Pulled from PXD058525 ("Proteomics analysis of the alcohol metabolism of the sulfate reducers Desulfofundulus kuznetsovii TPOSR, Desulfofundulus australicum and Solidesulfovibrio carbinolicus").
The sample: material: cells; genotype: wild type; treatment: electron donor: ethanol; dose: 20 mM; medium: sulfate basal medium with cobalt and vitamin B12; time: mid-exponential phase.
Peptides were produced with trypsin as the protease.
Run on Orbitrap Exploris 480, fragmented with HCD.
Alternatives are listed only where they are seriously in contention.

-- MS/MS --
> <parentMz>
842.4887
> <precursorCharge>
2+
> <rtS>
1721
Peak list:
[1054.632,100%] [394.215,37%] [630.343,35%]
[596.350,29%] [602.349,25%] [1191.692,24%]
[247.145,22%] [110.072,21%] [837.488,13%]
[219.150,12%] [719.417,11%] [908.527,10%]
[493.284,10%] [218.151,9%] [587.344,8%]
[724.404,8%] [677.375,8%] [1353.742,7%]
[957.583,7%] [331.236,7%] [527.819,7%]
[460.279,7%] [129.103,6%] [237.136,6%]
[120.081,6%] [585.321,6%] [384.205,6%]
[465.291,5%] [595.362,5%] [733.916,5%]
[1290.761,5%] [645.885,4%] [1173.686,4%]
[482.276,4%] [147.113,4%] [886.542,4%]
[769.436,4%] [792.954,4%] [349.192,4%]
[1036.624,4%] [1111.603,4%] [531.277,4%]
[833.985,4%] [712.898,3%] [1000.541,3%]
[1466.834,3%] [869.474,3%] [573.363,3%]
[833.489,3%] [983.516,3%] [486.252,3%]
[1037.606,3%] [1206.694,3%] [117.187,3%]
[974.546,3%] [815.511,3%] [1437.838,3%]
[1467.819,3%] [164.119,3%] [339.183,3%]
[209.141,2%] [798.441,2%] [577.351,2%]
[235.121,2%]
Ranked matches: {"VFFVHPAANKIEIAK": "99%"}
Mods: none
Molecular formula: C81H126N20O19
Precursor mass error: +7.1 ppm
Matched intensity: 88%
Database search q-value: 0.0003
Fragment annotation: 1054.632: y10 | 394.215: b3 | 630.343: b5 | 596.350: y11^2 | 602.349: a5 | 1191.692: y11 | 247.145: b2 | 110.072: imm. H | 219.150: a2 | 719.417: y13^2 | 493.284: b4 | 218.151: y2 | 587.344: y11-H2O^2 | 677.375: b12^2 | 1353.742: b12 | 957.583: y9 | 331.236: y3 | 527.819: y10^2 | 460.279: y4 | 129.103: y1-H2O | 237.136: int. VH | 120.081: imm. F | 384.205: int. FVH | 465.291: a4 | 595.362: int. PAANKI | 733.916: b13^2 | 1290.761: y12 | 645.885: y12^2 | 1173.686: y11-H2O | 482.276: int. PAANK | 147.113: y1 | 886.542: y8 | 769.436: b14^2 | 792.954: y14^2 | 1036.624: y10-H2O | 1111.603: b10 | 531.277: int. FFVH | 833.985: prec-H2O^2 iso1 | 1466.834: b13 | 869.474: b8 | 573.363: y5 | 833.489: prec-H2O^2 | 983.516: b9 | 1037.606: y10-NH3 | 1206.694: b11-H2O | 815.511: y7 | 1437.838: y13 | 209.141: int. VH-CO | 798.441: b7 | 235.121: int. HP